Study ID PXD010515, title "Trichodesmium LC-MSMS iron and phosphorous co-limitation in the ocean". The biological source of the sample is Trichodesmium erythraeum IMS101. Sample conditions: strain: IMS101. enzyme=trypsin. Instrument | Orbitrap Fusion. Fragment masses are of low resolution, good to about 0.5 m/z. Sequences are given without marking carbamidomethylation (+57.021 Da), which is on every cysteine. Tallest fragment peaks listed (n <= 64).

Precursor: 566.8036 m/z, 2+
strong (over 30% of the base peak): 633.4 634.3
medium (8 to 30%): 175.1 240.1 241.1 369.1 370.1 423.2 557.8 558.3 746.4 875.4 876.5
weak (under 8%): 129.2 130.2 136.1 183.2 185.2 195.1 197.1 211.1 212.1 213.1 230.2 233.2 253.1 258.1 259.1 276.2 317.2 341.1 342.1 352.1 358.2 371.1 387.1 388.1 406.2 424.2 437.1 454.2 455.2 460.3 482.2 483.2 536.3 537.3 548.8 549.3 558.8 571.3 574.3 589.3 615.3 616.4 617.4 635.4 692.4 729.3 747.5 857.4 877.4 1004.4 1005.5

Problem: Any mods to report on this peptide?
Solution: No.

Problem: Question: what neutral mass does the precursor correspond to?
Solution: 1131.593 Da; that is (m/z − 1.00728) times 2.

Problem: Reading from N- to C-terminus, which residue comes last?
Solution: Arginine, R.

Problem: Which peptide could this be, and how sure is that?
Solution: QEEIPIFTR, 99%

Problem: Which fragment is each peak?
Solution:
175.1 → y1+
230.2 → a2+
240.1 → b2-H2O+
241.1 → b2-NH3+
276.2 → y2+
317.2 → y5++
369.1 → b3-H2O+
387.1 → b3+
388.1 → b3+ iso1
406.2 → y3-NH3+
423.2 → y3+
424.2 → y3+ iso1
482.2 → b4-H2O+
536.3 → y4+
537.3 → y4+ iso1
557.8 → parent-H2O++
616.4 → y5-NH3+
617.4 → y5-NH3+ iso1
633.4 → y5+
634.3 → y5+ iso1
746.4 → y6+
747.5 → y6+ iso1
857.4 → b7+
875.4 → y7+
876.5 → y7+ iso1
1004.4 → y8+
1005.5 → y8+ iso1

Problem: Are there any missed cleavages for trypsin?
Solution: No, none.

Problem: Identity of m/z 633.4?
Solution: The ion y5+ accounts for m/z 633.4: the last 5 residues (PIFTR), charge 1+.

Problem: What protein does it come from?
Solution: Mg-protoporphyrin IX chelatase (Tery_3622, Q10YI2), residues 143 to 151.

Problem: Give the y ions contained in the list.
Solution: y1, y2, y3, y4, y5, y6, y7 and y8.